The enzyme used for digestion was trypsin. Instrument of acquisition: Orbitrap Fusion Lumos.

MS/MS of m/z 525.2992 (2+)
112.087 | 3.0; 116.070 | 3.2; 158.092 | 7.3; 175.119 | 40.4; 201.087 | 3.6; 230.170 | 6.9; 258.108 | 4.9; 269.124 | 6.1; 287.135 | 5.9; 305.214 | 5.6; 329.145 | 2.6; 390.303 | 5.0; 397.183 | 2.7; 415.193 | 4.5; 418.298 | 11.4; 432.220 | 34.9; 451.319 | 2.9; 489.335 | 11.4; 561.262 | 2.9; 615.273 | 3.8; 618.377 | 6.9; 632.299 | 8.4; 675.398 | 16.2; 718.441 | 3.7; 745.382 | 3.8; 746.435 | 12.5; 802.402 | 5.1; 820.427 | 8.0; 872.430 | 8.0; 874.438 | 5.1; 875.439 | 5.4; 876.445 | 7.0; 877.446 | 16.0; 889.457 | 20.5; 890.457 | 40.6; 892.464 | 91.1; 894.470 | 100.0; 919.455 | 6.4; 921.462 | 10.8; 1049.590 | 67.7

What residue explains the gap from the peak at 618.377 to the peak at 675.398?
For a gap of 57.021, the match is glycine (G), with residue mass 57.021.

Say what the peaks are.
175.119,y(1)+ +R
432.220,y(4)+ +GAE
561.262,y(5)+ +E
632.299,y(6)+ +A
418.298,b(1)+ +(tmtpro)-L
489.335,b(2)+ +A
618.377,b(3)+ +E
675.398,b(4)+ +G
746.435,b(5)+ +A
158.092,y(1)-NH3+
287.135,y(2)-NH3+
415.193,y(4)-NH3+
615.273,y(6)-NH3+
390.303,a(1)+
718.441,a(5)+
1049.590,precursor+
258.108,int. AEG
329.145,int. AEGA
112.087,Imm-R-NH3
305.214,whole tag

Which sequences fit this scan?
#1 (tmtpro)-LAEGAER (99%)

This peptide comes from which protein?
Coatomer subunit beta' (Copb2, O55029), residues 715 to 721 (other genes whose proteins hold it: 1).